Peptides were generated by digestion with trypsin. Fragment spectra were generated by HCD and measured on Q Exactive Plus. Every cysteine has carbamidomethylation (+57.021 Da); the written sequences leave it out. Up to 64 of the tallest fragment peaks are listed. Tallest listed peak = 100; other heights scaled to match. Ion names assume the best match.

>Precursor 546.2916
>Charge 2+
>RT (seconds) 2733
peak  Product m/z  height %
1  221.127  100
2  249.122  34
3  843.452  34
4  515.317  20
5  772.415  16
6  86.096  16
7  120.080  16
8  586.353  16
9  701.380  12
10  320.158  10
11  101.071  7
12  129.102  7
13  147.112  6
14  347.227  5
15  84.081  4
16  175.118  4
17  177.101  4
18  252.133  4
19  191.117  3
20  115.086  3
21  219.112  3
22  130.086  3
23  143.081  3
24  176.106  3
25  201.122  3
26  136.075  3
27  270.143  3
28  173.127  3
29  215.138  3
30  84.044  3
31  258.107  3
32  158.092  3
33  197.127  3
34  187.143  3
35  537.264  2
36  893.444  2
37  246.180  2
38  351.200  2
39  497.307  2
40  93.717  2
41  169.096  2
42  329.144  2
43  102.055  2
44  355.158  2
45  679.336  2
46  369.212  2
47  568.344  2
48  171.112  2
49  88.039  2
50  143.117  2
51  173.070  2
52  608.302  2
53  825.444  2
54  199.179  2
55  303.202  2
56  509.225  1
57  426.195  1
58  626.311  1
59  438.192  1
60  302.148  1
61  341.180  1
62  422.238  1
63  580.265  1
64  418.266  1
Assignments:
  84.081 immonium K-NH3
  88.039 immonium D
  115.086 internal AA-CO
  120.080 immonium F
  129.102 y1-H2O+
  130.086 y1-NH3+
  143.081 internal AA
  147.112 y1+
  169.096 internal AP
  173.127 internal TV-CO
  191.117 internal FA-CO
  201.122 internal TV
  219.112 internal FA
  221.127 a2+
  246.180 y2+
  249.122 b2+
  252.133 internal PAT-H2O
  258.107 internal AAD
  270.143 internal PAT
  302.148 b3-H2O+
  320.158 b3+
  329.144 internal AADA
  341.180 internal APAT
  347.227 y3+
  355.158 internal ADAP
  369.212 internal PATV
  418.266 y4+
  497.307 y5-H2O+
  515.317 y5+
  568.344 y6-H2O+
  586.353 y6+
  701.380 y7+
  772.415 y8+
  825.444 y9-H2O+
  843.452 y9+
Match: TFAADAPATVK, very strong, 99%
PTMs: none | Molecular formula: C49H78N12O16 | Calculated monoisotopic mass: 1090.5659 Da | Precursor error: +2.5 ppm | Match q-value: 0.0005 | Measured neutral mass: 1090.569 Da | Residues the ladder does not order: T1-F2